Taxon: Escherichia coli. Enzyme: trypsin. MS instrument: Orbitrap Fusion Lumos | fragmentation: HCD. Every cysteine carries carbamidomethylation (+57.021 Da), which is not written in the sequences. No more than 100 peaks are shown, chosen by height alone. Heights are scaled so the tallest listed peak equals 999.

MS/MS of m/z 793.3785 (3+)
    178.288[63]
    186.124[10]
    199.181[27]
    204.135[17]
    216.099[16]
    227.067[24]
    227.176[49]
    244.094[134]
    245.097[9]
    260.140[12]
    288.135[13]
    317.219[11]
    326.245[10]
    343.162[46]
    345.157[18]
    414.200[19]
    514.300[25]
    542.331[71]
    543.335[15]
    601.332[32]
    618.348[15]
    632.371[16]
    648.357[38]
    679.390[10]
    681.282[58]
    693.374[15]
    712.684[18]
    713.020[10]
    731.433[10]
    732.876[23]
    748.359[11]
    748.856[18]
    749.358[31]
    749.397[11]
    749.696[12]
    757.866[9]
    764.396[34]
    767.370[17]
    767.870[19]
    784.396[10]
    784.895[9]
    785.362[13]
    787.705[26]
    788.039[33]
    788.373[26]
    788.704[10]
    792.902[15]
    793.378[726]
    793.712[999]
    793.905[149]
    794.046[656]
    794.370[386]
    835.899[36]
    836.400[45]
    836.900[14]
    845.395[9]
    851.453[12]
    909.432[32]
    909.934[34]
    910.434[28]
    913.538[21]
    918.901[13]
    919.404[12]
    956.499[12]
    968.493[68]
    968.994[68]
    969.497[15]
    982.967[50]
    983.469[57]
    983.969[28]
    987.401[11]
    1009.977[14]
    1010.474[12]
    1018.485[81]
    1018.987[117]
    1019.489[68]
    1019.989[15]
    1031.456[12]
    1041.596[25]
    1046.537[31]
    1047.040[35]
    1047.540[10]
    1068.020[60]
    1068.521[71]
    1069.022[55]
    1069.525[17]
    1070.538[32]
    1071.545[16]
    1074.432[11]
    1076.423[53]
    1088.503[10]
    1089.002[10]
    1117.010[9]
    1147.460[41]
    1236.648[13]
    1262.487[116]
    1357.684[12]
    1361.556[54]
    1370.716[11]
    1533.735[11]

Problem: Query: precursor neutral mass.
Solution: Result 2377.114 Da; calc: (m/z − 1.00728) × 3.

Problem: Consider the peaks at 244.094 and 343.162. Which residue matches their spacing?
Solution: The interval measures 99.068 and matches valine (V), residue mass 99.068.

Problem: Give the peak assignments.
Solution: 204.135 -> y2+; 317.219 -> y3+; 542.331 -> y5+; 679.390 -> y6+; 956.499 -> y8+; 1070.538 -> y9+; 1533.735 -> y13+; 767.370 -> y13++; 835.899 -> y14++; 909.432 -> y15++; 982.967 -> y16++; 1018.485 -> y17++; 1068.020 -> y18++; 244.094 -> b2+; 343.162 -> b3+; 414.200 -> b4+; 845.395 -> b7+; 918.901 -> b15++; 1031.456 -> b17++; 186.124 -> y2-H2O+; 1009.977 -> y17-NH3++; 227.067 -> b2-NH3+; 216.099 -> a2+; 787.705 -> precursor-NH3+++; 793.378 -> precursor+++; 245.097 -> b2+ iso1; 543.335 -> y5+ iso1; 767.870 -> y13++ iso1; 788.039 -> precursor-NH3+++ iso1; 788.373 -> precursor-NH3+++ iso2; 788.704 -> precursor-NH3+++ iso3; 793.712 -> precursor+++ iso1; 794.046 -> precursor+++ iso2; 836.400 -> y14++ iso1; 836.900 -> y14++ iso2; 909.934 -> y15++ iso1; 910.434 -> y15++ iso2; 919.404 -> b15++ iso1; 983.469 -> y16++ iso1; 983.969 -> y16++ iso2; 1010.474 -> y17-NH3++ iso1; 1018.987 -> y17++ iso1; 1019.489 -> y17++ iso2; 1019.989 -> y17++ iso3; 1068.521 -> y18++ iso1; 1069.022 -> y18++ iso2; 1069.525 -> y18++ iso3; 1071.545 -> y9+ iso1

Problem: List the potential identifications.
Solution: DQVAFFHGCFVNYNHPQLGK
How sure: 99%